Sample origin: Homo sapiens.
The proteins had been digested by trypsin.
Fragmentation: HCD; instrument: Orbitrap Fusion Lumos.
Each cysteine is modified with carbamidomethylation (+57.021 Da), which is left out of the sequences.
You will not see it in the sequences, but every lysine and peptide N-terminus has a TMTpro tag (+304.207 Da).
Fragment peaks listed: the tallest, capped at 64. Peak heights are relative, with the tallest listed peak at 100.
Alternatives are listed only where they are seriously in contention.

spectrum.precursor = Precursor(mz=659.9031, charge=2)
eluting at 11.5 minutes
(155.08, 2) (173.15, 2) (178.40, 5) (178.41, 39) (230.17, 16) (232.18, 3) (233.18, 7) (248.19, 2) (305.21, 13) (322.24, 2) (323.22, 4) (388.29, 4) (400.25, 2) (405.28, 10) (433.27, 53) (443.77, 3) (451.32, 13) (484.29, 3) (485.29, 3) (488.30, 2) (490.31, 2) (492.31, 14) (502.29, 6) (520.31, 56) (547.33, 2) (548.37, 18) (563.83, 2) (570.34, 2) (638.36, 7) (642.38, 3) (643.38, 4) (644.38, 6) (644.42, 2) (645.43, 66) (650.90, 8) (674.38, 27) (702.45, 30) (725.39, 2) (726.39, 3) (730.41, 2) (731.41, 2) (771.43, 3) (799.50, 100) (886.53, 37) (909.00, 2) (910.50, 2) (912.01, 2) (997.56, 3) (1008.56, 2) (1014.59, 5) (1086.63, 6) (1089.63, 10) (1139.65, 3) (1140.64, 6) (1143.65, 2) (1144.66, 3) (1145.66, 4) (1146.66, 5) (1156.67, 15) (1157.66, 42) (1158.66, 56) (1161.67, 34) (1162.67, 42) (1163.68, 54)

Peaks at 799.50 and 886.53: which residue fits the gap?
The observed gap, 87.03, agrees with the residue mass of serine (S), 87.03.

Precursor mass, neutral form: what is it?
It is 1317.792 Da, since (m/z − 1.00728) × 2 gives that value.

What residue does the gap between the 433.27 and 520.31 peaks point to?
The gap amounts to 87.04; the matching residue is serine (S) at residue mass 87.03.

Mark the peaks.
155.08 int(PG)
305.21 tag ion
400.25 y5(2+)
405.28 a1
433.27 b1
443.77 y6(2+)
451.32 y1
492.31 a2
502.29 b2-18
520.31 b2
548.37 y2
645.43 y3
650.90 prec-18(2+)
674.38 b4
702.45 y4
771.43 b5
799.50 y5
886.53 y6

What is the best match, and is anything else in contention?
QSPGPPK (firm)